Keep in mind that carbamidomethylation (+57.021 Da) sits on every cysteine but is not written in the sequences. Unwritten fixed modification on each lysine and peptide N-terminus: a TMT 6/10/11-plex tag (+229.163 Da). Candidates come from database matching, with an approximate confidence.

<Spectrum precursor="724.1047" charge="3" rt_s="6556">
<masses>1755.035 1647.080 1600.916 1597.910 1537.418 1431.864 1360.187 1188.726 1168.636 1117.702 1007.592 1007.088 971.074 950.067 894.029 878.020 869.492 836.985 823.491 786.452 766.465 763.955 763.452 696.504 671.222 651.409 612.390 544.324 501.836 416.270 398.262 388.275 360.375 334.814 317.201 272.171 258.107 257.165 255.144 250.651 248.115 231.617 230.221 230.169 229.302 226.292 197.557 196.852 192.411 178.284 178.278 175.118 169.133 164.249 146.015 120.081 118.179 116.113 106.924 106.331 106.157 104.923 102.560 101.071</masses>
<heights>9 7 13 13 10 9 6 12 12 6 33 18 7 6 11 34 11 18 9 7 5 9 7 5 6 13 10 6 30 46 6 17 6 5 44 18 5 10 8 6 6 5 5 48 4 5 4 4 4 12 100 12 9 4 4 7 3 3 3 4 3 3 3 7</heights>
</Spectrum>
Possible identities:
- SVPVQELADKFIIPR [secure]
PTMs: only the fixed ones; Molecular formula: C95[13C]8H170N22[15N]2O26; Monoisotopic mass: 2169.2927 Da; Explained intensity: 51%; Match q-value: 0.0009; From protein: Apolipoprotein B (APOB, A0A8I3S4D1); Observed mass: 2169.292 Da
Fragment ions: 101.071: immonium Q, 120.081: immonium F, 175.118: y1, 230.169: intact tag, 255.144: y2-NH3, 258.107: int(QE), 272.171: y2, 317.201: b1, 388.275: a2, 398.262: b2-H2O, 416.270: b2, 501.836: y6++, 544.324: int(ADK), 612.390: b4, 651.409: y9++, 763.452: b10++, 763.955: b10++ isotope, 836.985: b11++, 869.492: b6, 878.020: y13++, 950.067: b13++, 1168.636: b9, 1188.726: y8, 1755.035: y13

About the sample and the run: The study covers Canis lupus familiaris and Angiostrongylus vasorum. Sample conditions: material: plasma (citrate); health: healthy; tmt channels: Angiostrongylus vasorum ESP-treated and PBS control, 5 dogs each; extract: post-polymer N-terminal peptides (TAILS). Enzymatic digestion was performed using trypsin. Measured on Orbitrap Fusion Lumos (HCD).